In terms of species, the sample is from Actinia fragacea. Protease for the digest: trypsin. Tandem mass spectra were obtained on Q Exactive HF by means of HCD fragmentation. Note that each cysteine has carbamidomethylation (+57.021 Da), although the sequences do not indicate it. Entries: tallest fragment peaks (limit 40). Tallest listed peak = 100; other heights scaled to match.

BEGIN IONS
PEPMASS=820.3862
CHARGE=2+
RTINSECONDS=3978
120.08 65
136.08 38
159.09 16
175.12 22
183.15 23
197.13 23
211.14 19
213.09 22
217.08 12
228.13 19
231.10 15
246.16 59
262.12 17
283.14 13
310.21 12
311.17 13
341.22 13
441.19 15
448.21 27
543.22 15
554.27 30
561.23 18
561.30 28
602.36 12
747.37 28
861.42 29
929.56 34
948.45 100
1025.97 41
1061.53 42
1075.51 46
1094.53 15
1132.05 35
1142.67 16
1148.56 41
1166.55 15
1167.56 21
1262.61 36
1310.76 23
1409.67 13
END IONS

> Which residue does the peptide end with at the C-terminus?
Arginine, R.

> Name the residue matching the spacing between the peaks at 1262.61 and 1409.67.
The separation is 147.06, consistent with phenylalanine (F) at residue mass 147.07.

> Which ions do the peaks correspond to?
175.12 -> y1 +R | 246.16 -> y2 +A | 448.21 -> y4 +SD | 561.30 -> y5 +L | 747.37 -> y6 +W | 861.42 -> y7 +N | 948.45 -> y8 +S | 1061.53 -> y9 +L | 1148.56 -> y10 +S | 1262.61 -> y11 +N | 1409.67 -> y12 +F | 231.10 -> b2 +ET | 213.09 -> b2-H2O | 561.23 -> b5-H2O | 262.12 -> internal FN | 120.08 -> imm(F) | 159.09 -> imm(W)

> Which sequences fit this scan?
ETFNSLSNWLSDAR (prob. 0.99)